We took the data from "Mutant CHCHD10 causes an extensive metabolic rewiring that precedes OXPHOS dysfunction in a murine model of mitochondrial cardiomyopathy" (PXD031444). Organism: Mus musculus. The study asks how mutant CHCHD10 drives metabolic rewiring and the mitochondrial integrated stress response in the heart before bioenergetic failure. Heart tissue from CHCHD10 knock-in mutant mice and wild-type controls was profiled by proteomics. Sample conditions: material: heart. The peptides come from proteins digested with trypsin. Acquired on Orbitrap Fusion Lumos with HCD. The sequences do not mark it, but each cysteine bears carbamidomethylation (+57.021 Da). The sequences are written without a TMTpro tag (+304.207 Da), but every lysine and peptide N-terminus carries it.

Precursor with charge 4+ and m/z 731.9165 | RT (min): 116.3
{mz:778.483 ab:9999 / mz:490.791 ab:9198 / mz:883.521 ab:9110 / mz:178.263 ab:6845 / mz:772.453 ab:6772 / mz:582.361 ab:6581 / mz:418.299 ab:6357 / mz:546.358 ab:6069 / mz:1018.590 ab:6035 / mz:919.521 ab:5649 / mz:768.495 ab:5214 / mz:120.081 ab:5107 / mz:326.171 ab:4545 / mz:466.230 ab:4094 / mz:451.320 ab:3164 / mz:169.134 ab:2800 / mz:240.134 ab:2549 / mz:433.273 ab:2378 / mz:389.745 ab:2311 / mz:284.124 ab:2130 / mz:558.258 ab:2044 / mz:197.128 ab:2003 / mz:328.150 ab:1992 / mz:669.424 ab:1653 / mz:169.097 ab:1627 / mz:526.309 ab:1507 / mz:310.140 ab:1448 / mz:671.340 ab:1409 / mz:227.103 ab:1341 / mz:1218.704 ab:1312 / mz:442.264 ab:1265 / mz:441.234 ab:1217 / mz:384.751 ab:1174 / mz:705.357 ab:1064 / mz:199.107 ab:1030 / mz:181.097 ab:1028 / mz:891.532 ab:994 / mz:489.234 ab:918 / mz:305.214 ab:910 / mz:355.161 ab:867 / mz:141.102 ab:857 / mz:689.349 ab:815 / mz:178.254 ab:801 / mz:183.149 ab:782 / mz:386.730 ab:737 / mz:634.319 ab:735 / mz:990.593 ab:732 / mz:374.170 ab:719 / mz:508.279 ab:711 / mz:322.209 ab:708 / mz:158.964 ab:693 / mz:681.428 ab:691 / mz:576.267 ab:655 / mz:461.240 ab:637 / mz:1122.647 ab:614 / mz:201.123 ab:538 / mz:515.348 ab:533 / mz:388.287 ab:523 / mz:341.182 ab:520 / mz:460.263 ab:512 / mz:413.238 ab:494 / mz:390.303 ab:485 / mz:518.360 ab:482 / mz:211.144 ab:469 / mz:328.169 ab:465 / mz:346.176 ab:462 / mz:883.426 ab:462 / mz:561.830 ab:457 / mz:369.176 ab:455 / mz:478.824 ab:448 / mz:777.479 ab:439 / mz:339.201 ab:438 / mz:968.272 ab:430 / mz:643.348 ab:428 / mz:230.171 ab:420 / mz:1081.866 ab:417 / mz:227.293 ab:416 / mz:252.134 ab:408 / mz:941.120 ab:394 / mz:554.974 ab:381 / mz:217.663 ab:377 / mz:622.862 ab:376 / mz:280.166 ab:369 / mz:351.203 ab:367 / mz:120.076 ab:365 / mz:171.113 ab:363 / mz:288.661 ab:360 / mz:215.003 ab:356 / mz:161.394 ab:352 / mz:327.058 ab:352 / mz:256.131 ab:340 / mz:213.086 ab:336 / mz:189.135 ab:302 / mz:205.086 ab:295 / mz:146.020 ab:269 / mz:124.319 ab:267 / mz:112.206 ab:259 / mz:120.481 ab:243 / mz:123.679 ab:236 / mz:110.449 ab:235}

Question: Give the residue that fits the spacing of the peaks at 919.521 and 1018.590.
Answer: The distance between the peaks is 99.069, which fits the residue mass of valine (V), 99.068.

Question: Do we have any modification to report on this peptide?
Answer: No, none to report.

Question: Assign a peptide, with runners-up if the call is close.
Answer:
#1 QLPEFVPLDYSIPTEIPVMK, secure, 99%

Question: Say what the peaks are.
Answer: {"778.483": "y4", "772.453": "b4", "582.361": "y2", "546.358": "b2", "1018.590": "b6", "919.521": "b5", "120.081": "imm. F", "326.171": "int. PLD", "451.320": "y1", "433.273": "b1", "389.745": "y4++", "328.150": "int. PTE", "310.140": "int. PTE-H2O", "1218.704": "y8", "441.234": "int. IPTE", "891.532": "a5", "489.234": "int. PLDY", "305.214": "whole tag", "689.349": "int. PLDYSI", "990.593": "a6", "374.170": "int. PEF", "681.428": "y3", "576.267": "int. PLDYS", "461.240": "int. YSIP", "518.360": "a2", "328.169": "int. PVM"}

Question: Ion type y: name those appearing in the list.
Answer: y1, y2, y3, y4 and y8.